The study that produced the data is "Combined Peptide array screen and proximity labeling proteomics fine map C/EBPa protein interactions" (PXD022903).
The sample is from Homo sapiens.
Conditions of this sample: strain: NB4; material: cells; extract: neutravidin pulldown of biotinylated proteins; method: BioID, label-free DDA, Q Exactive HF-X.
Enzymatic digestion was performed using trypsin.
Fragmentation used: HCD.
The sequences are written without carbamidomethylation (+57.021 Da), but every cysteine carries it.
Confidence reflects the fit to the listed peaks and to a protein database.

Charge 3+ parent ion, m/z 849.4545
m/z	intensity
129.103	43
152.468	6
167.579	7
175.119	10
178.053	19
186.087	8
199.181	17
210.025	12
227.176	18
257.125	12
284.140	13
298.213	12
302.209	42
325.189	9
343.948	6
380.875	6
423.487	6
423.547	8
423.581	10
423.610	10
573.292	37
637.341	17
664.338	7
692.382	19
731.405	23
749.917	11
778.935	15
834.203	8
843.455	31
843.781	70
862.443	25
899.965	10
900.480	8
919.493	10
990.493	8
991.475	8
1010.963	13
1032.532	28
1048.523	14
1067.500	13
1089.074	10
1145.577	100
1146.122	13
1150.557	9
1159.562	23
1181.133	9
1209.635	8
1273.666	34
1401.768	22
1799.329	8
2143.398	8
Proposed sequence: QGALLLEQDGIIKPWMGGEISLR + a sodium ion in place of a proton (+21.982 Da) (site open)
Confidence: 90%
Measured neutral mass: 2545.342 Da
Ion assignments: y10 = 1145.577, p-NH3+++ = 843.781, y10++ = 573.292, b12 = 1273.666, p-H2O+++ = 843.455, y18++ = 1032.532, y8 = 862.443, y7 = 731.405, b13 = 1401.768, b13-H2O++ = 692.382, internal-LL = 227.176, y11++ = 637.341, internal-LL-CO = 199.181, y14++ = 778.935, y9 = 1048.523, internal-PW = 284.140, internal-ALL = 298.213, b3 = 257.125, b14++ = 749.917, b16-NH3++ = 899.965, y19++ = 1089.074, y1 = 175.119, y21++ = 1181.133, b9 = 990.493, b2 = 186.087, y16++ = 900.480, y22++ = 1209.635